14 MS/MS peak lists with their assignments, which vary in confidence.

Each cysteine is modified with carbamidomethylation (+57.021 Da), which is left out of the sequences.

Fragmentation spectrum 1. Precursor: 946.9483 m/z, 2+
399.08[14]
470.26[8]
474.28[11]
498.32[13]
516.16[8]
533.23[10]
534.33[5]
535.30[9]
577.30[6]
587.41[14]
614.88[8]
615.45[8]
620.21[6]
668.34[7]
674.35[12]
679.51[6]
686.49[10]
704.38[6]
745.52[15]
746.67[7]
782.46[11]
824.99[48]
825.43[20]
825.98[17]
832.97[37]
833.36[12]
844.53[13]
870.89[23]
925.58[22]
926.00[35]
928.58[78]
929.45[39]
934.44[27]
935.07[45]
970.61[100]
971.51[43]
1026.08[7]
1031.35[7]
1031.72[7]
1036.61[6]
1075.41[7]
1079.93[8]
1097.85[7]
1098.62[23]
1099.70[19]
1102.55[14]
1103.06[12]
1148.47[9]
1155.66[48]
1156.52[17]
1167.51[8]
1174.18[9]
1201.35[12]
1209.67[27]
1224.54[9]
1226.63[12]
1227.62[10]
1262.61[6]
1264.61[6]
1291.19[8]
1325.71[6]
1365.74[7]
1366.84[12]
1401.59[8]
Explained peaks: 474.28 is y4; 587.41 is y5 +I; 674.35 is y6 +S; 745.52 is y7 +A; 844.53 is y8 +V; 1262.61 is y12; 782.46 is y15++ +EGD; 516.16 is b5; 1148.47 is b11; 1097.85 is y11-H2O; 1098.62 is y11-NH3; 498.32 is b5-H2O; 1031.35 is b10-H2O; 1401.59 is b14-H2O; 746.67 is y7 13C; 1099.70 is y11-NH3 13C
Best hit: VDDEGDM(ox)ASLVASIVEAR
Posterior probability: 90%
Share of listed intensity explained: 17%; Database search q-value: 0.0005; Taxon: Saccharomyces cerevisiae

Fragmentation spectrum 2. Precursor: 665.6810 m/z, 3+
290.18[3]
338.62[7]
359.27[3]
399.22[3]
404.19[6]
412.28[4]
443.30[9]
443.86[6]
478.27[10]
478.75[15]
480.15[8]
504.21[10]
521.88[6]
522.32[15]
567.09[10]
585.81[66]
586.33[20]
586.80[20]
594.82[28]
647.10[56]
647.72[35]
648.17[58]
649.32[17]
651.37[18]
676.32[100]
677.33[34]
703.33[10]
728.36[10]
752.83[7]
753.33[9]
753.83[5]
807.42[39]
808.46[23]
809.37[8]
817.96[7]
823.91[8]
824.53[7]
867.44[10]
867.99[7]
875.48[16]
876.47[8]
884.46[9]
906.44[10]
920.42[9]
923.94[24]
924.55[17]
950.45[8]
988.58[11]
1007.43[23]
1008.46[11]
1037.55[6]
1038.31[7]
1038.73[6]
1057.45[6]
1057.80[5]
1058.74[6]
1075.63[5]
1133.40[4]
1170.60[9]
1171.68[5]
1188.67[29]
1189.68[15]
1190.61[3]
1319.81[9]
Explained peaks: 480.15 is y4; 290.18 is y5++ +V; 676.32 is y6 +P; 338.62 is y6++; 807.42 is y7 +M; 404.19 is y7++; 920.42 is y8 +L; 1007.43 is y9 +S; 504.21 is y9++; 728.36 is b7; 875.48 is b8 +F; 988.58 is b9 +I; 1075.63 is b10 +S; 1188.67 is b11 +L; 594.82 is b11++; 1319.81 is b12 +M; 823.91 is b15++ +PVM; 412.28 is b4-H2O; 585.81 is b11-H2O++; 651.37 is b12-H2O++; 677.33 is y6 13C; 808.46 is y7 13C; 876.47 is b8 13C; 1008.46 is y9 13C; 1189.68 is b11 13C
Best hit: SLTQLGQFISLMPVMDSK
Posterior probability: 90%
Share of listed intensity explained: 51%; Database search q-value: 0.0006; Taxon: Saccharomyces cerevisiae

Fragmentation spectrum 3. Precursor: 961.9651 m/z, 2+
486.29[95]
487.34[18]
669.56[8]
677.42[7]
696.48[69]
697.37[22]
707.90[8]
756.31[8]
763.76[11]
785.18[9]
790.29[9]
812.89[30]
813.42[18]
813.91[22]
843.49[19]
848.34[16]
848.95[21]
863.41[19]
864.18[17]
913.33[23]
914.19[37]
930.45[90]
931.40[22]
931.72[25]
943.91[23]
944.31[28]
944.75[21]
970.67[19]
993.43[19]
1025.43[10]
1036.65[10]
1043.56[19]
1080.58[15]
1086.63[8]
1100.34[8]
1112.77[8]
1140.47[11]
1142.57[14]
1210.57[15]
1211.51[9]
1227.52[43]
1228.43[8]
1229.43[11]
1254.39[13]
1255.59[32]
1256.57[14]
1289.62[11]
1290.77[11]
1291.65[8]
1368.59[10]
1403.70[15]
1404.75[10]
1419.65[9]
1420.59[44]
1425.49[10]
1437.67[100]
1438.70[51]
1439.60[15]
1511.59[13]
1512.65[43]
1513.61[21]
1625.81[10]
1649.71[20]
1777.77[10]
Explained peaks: 486.29 is y4; 696.48 is y6 +PI; 843.49 is y7 +M(ox); 930.45 is y8 +S; 1043.56 is y9 +I; 1289.62 is y11 +DM; 1403.70 is y12 +N; 848.34 is y14++ +YE; 993.43 is b8; 1080.58 is b9 +S; 1227.52 is b10 +M(ox); 1437.67 is b12 +PI; 863.41 is b7-NH3; 1210.57 is b10-NH3; 1419.65 is b12-H2O; 1420.59 is b12-NH3; 487.34 is y4 13C; 697.37 is y6 13C; 931.40 is y8 13C; 1211.51 is b10-NH3 13C; 1228.43 is b10 13C; 1404.75 is y12 13C; 1438.70 is b12 13C
Best hit: NLYENDMISM(ox)PIPEIK
Posterior probability: 99%
Share of listed intensity explained: 53%; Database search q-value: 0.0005; Taxon: Saccharomyces cerevisiae

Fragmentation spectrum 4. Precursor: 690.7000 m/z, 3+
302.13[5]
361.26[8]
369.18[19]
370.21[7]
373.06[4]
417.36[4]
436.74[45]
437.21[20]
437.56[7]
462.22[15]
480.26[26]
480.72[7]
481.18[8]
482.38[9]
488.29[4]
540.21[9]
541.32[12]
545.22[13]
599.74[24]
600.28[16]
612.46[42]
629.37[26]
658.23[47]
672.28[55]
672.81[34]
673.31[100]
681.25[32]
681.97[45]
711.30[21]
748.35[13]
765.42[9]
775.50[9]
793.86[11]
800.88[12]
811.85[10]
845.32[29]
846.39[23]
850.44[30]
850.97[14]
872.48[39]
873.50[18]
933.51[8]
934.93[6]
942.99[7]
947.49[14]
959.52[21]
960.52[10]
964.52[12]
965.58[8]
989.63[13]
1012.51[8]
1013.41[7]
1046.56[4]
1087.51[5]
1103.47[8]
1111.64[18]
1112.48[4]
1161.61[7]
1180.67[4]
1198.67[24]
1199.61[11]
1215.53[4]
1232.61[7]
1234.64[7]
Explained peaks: 361.26 is y2 +WR; 462.22 is y3 +T; 775.50 is y6 +AEL; 872.48 is y7 +P; 436.74 is y7++; 959.52 is y8 +S; 480.26 is y8++; 765.42 is y13++; 800.88 is y14++ +A; 942.99 is y17++ +GII; 541.32 is b6; 1012.51 is b10; 1111.64 is b11 +V; 1198.67 is b12 +S; 599.74 is b12++; 748.35 is b15++ +PAE; 933.51 is y17-H2O++; 1180.67 is b12-H2O; 873.50 is y7 13C; 960.52 is y8 13C; 1112.48 is b11 13C; 1199.61 is b12 13C
Best hit: VSGIIAINEDVSPAELTWR
Posterior probability: 99%
Share of listed intensity explained: 31%; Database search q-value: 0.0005; Taxon: Saccharomyces cerevisiae

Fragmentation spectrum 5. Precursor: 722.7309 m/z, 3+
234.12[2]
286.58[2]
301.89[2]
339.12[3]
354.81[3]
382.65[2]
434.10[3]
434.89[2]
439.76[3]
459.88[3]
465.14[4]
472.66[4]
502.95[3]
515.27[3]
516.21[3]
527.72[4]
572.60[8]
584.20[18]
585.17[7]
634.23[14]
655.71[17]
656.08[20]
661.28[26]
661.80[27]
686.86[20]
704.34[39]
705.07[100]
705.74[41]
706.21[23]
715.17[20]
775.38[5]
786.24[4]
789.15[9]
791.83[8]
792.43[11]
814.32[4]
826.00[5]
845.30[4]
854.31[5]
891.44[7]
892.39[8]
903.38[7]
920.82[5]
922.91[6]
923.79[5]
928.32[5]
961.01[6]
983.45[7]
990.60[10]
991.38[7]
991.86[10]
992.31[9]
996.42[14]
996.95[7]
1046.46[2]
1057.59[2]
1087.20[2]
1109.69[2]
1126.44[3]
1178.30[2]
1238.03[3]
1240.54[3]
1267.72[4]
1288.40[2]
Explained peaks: 584.20 is y4; 715.17 is y5 +M; 814.32 is y6 +V; 928.32 is y7 +N; 515.27 is y8++ +T; 991.86 is y18++; 339.12 is b4; 792.43 is b9; 891.44 is b10 +V; 990.60 is b11 +V; 922.91 is b18++; 996.42 is b19++ +F; 661.28 is b8-H2O; 585.17 is y4 13C
Best hit: LAPGGGLLLVVFTNVMDFFR
Posterior probability: 99%
Share of listed intensity explained: 23%; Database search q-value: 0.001; Taxon: Saccharomyces cerevisiae

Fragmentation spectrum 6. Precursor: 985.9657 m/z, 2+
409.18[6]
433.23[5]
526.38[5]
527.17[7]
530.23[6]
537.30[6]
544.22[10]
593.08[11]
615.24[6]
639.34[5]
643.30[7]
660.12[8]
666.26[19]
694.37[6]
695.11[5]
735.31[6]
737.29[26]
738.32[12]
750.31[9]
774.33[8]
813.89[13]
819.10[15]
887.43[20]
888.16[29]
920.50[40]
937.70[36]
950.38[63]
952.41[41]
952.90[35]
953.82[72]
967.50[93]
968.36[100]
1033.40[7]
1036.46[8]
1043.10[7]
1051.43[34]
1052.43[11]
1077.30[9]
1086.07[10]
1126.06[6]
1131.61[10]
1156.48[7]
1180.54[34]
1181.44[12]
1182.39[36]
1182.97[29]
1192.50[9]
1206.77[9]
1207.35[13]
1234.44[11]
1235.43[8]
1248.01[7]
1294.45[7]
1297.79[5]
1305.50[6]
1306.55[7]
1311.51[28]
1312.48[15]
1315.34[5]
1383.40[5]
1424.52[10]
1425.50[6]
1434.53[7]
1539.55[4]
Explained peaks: 409.18 is y3 +FSR; 537.30 is y4 +Q; 666.26 is y5 +E; 737.29 is y6 +A; 950.38 is y8 +NV; 1051.43 is y9 +T; 526.38 is y9++; 1180.54 is y10 +E; 1311.51 is y11 +M; 1424.52 is y12 +L; 433.23 is b4; 660.12 is b6 +NL; 920.50 is b8 +ME; 1234.44 is b11 +TNV; 1305.50 is b12 +A; 1434.53 is b13 +E; 1033.40 is y9-H2O; 1294.45 is y11-NH3; 530.23 is b5-NH3; 643.30 is b6-NH3; 774.33 is b7-NH3; 738.32 is y6 13C; 1052.43 is y9 13C; 1181.44 is y10 13C; 1235.43 is b11 13C; 1312.48 is y11 13C; 1425.50 is y12 13C
Best hit: FGIDNLMETNVAEQFSR
Posterior probability: 99%
Share of listed intensity explained: 37%; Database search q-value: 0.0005; Taxon: Saccharomyces cerevisiae

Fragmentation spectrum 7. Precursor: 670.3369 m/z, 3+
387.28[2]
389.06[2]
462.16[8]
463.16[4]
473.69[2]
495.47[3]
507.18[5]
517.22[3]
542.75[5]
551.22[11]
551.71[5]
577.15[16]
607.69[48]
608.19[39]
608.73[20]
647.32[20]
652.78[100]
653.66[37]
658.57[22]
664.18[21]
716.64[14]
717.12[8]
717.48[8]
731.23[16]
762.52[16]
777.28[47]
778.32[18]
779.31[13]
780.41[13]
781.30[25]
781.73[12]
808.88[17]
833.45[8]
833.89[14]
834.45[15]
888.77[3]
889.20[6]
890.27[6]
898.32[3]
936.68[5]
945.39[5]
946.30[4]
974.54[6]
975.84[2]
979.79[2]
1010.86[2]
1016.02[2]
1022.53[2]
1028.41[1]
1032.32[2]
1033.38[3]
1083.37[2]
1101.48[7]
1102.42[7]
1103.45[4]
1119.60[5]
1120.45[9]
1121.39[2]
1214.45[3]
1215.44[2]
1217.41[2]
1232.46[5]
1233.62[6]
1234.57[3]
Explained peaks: 462.16 is y4; 577.15 is y5 +D; 664.18 is y6 +S; 777.28 is y7 +L; 890.27 is y8 +I; 507.18 is b4; 945.39 is b8; 1119.60 is b10 +SS; 1232.46 is b11 +I; 716.64 is b13++ +LS; 1101.48 is b10-H2O; 551.22 is b10-H2O++; 607.69 is b11-H2O++; 778.32 is y7 13C
Best hit: LTYEPIDLSSILSDGEEK
Posterior probability: 99%
Share of listed intensity explained: 30%; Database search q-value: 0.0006; Taxon: Saccharomyces cerevisiae

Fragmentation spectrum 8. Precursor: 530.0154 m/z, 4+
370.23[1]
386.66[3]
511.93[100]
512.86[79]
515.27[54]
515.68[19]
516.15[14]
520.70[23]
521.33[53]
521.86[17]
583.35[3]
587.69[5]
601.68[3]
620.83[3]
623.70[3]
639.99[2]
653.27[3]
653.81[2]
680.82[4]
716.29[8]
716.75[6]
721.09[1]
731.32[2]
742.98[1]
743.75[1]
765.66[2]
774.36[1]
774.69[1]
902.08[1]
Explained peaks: 587.69 is y12++; 653.27 is y13++ +M; 583.35 is y17+++; 515.68 is b9++
Best hit: KQLAQDQMSTTGSNSAGHKK
Posterior probability: 90%
Share of listed intensity explained: 7%; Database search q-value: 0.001; Taxon: Saccharomyces cerevisiae

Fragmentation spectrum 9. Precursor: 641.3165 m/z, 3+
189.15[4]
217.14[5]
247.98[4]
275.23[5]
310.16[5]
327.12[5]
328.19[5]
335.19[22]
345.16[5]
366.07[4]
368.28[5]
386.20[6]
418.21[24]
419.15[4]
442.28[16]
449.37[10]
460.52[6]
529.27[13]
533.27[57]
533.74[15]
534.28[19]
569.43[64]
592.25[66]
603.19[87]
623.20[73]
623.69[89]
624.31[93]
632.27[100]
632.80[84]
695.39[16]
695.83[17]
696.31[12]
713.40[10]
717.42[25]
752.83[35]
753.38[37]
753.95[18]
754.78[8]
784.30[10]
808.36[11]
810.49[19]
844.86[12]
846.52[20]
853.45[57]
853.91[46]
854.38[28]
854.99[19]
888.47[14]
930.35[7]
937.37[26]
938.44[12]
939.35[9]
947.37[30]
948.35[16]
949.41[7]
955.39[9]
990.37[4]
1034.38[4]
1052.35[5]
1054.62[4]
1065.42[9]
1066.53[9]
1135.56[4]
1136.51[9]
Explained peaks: 717.42 is y7; 846.52 is y8 +E; 853.45 is y16++; 569.43 is y16+++; 217.14 is b2 +DT; 947.37 is b9; 888.47 is b17++; 930.35 is b9-NH3; 189.15 is a2; 418.21 is y4 or b4; 533.27 is y5 or b5; 603.19 is b11++ or y17+++; 695.39 is y13++ or b13++; 752.83 is b14++ or y14++; 948.35 is b9 13C
Best hit: DTSNDSAKKEEALDTAVK
Posterior probability: 99%
Share of listed intensity explained: 31%; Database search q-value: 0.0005; Taxon: Saccharomyces cerevisiae

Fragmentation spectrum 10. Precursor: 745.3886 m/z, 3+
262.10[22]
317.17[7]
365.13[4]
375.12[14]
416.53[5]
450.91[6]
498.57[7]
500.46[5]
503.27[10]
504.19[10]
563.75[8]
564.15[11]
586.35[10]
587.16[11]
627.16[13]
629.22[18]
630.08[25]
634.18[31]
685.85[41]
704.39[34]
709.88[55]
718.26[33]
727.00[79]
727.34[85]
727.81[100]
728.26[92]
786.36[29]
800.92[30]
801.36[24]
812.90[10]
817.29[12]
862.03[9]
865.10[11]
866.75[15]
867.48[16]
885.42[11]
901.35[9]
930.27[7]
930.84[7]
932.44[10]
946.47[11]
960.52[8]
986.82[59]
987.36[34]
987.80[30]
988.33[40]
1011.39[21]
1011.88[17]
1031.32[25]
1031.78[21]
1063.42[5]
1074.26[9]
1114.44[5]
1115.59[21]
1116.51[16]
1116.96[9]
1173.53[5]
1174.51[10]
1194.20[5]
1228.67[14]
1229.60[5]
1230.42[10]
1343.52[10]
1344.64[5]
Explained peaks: 375.12 is y3 +LSR; 503.27 is y4 +Q; 634.18 is y5 +M; 586.35 is b5; 450.91 is b8++ +SNI; 564.15 is b10++ +II; 629.22 is b11++ +M; 685.85 is b12++ +L; 800.92 is b14++ +VM; 866.75 is b15++ +M; 930.84 is b16++ +Q; 960.52 is y8-NH3; 262.10 is y2 or b2; 986.82 is y17++ or b17++
Best hit: M(ox)NPQVSNIIIMLVMMQLSR
Posterior probability: 55%
Next best: MNPQVSNIIIM(ox)LVMMQLSR (confidence 35%)
Localization is not certain.
Taxon: Saccharomyces cerevisiae

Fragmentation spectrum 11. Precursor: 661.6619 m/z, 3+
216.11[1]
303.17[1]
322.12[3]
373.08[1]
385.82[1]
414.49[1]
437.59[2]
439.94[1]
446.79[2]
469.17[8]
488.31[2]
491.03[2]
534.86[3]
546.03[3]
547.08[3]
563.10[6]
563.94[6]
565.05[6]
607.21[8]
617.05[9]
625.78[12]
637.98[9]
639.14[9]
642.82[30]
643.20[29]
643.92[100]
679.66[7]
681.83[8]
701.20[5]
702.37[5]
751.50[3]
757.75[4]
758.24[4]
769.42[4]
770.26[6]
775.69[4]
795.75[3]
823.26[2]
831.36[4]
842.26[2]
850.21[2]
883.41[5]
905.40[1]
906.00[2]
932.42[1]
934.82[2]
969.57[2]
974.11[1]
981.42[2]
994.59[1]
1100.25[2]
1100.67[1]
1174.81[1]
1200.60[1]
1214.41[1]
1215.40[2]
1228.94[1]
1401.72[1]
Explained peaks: 322.12 is y2 +FR; 469.17 is y3 +F; 639.14 is y5 +GL; 770.26 is y6 +M; 883.41 is y7 +L; 607.21 is b12++; 701.20 is b14++ +MG; 757.75 is b15++ +L; 831.36 is b16++ +F
Best hit: SPSSVEPVADMLMGLFFR
Posterior probability: 90%
Share of listed intensity explained: 15%; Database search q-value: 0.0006; Taxon: Saccharomyces cerevisiae

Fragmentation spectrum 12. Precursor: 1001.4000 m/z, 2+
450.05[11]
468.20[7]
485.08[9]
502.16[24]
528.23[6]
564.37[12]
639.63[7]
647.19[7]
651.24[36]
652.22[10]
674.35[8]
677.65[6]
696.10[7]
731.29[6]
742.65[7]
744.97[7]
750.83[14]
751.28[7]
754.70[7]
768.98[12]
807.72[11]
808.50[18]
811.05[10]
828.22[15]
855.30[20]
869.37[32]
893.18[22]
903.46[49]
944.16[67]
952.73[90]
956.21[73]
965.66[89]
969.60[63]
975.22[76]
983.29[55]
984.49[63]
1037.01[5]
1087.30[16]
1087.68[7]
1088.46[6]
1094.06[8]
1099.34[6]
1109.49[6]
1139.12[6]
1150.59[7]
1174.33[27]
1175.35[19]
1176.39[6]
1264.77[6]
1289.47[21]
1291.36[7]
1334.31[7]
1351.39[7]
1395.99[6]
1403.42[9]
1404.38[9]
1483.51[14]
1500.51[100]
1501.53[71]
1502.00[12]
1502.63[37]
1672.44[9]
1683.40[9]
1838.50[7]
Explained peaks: 450.05 is y4; 564.37 is y5 +N; 651.24 is y6 +S; 869.37 is y8 +SM; 956.21 is y9 +S; 1087.30 is y10 +M; 1174.33 is y11 +S; 1289.47 is y12 +D; 1403.42 is y13 +N; 1500.51 is y14 +P; 750.83 is y14++; 807.72 is y15++ +N; 893.18 is y17++ +NG; 944.16 is y18++ +T; 502.16 is b5; 828.22 is b8 +PND; 1351.39 is b13; 1683.40 is b16 +SNM; 1483.51 is y14-NH3; 485.08 is b5-NH3; 696.10 is b7-NH3; 1334.31 is b13-NH3; 1838.50 is b18-NH3; 652.22 is y6 13C; 1175.35 is y11 13C; 1404.38 is y13 13C; 1501.53 is y14 13C
Best hit: DTNGNPNDSMSSMSNMTAK
Posterior probability: 99%
Share of listed intensity explained: 47%; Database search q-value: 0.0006; Taxon: Saccharomyces cerevisiae

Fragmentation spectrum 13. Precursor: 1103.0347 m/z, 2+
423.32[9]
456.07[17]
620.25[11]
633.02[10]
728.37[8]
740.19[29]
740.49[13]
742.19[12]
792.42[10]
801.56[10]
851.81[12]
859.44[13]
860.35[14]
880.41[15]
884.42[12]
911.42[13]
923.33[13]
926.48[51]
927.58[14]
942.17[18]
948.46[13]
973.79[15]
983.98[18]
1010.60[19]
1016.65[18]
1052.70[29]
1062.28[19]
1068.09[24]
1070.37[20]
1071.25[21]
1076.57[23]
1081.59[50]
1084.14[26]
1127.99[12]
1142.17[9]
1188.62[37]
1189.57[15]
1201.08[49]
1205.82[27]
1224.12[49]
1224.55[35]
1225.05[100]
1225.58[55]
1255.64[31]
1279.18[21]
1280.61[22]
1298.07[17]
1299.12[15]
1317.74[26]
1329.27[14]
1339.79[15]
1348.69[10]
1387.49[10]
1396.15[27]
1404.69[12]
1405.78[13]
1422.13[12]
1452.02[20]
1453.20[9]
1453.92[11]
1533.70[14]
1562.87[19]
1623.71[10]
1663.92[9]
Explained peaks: 740.19 is y6; 926.48 is y8 +SV; 1188.62 is y10 +YV; 1317.74 is y11 +E; 1404.69 is y12 +S; 801.56 is b7; 1348.69 is b12-H2O; 860.35 is a8; 927.58 is y8 13C; 1189.57 is y10 13C
Best hit: DSLEEVQSEYVSVLSYMVK
Posterior probability: 90%
Share of listed intensity explained: 16%; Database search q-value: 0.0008; Taxon: Saccharomyces cerevisiae

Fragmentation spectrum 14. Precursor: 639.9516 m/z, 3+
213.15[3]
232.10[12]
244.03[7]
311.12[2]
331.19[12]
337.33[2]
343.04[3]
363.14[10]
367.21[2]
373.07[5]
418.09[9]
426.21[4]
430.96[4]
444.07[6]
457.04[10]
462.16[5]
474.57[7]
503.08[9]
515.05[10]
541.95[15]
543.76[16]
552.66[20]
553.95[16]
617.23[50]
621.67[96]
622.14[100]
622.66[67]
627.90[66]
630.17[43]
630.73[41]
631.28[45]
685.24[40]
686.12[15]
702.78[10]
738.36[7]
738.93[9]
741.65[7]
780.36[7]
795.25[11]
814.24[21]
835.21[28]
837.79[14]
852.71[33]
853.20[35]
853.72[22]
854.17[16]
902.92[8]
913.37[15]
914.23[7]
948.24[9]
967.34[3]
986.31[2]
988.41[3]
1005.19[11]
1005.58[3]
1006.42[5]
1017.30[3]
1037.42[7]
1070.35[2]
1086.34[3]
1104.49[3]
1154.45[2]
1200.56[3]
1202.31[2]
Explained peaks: 232.10 is y2 +GR; 331.19 is y3 +V; 418.09 is y4 +S; 948.24 is y9; 474.57 is y9++; 503.08 is y10++ +G; 1104.49 is y11 +V; 552.66 is y11++; 617.23 is y12++ +E; 702.78 is y14++ +GI; 837.79 is y17++ +EAA; 244.03 is b2 +NE; 373.07 is b3 +E; 444.07 is b4 +A; 515.05 is b5 +A; 685.24 is b7 +GI; 814.24 is b8 +E; 913.37 is b9 +V; 457.04 is b9++; 1200.56 is b12 +GDD; 426.21 is b4-H2O; 686.12 is b7 13C; 914.23 is b9 13C
Best hit: NEEAAGIEVGDDADNSVGR
Posterior probability: 99%
Share of listed intensity explained: 28%; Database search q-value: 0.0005; Taxon: Saccharomyces cerevisiae

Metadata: Material from Saccharomyces cerevisiae was analysed. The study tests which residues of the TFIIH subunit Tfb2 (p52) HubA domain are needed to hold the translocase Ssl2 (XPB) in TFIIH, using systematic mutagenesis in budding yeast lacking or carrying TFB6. enzyme=trypsin. MS instrument: Orbitrap Eclipse. The fragment scans are low resolution (about ±0.5 m/z).